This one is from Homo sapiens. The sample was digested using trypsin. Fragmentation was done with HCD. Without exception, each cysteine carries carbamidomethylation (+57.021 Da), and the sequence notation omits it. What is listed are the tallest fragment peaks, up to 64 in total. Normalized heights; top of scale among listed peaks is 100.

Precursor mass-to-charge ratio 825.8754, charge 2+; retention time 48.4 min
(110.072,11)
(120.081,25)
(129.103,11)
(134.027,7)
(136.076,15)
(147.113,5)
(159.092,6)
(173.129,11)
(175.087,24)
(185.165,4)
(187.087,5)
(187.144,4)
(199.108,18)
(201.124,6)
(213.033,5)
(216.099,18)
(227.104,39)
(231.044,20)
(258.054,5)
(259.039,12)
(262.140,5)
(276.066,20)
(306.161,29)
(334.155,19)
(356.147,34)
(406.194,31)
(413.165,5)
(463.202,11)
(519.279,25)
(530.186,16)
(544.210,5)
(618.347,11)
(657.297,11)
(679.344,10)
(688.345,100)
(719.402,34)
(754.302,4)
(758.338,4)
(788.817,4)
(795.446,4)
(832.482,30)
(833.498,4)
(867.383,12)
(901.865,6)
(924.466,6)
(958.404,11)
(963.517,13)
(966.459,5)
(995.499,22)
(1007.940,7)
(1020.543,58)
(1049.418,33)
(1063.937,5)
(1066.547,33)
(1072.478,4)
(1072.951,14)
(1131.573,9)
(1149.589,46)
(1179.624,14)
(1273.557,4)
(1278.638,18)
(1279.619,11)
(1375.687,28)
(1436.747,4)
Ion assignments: 147.113 -> y1 +K, 262.140 -> y2 +D, 406.194 -> y4 +GS, 519.279 -> y5 +L, 618.347 -> y6 +V, 719.402 -> y7 +T, 832.482 -> y8 +I, 963.517 -> y9 +M, 1020.543 -> y10 +G, 1149.589 -> y11 +E, 1278.638 -> y12 +E, 1375.687 -> y13 +P, 688.345 -> y13++, 276.066 -> b2 +CN(+0.98), 129.103 -> y1-H2O, 1131.573 -> y11-H2O, 679.344 -> y13-H2O++, 258.054 -> b2-H2O, 259.039 -> b2-NH3, 173.129 -> int(TV-CO), 199.108 -> int(PE-CO), 201.124 -> int(TV), 227.104 -> int(PE), 356.147 -> int(PEE), 544.210 -> int(PEEGM), 657.297 -> int(PEEGMI)
Assignment: CN(+0.98)PEEGMITVLGSDK
How sure: 99%
Chemical formula: C67H111N17O27S2
Calculated mass: 1649.7277 Da
Intensity explained: 58%
Bond coverage: 12 of 14
Organism: Homo sapiens
Observed mass: 1649.736 Da
Residues whose order the peaks leave open: C1-N2, G12-S13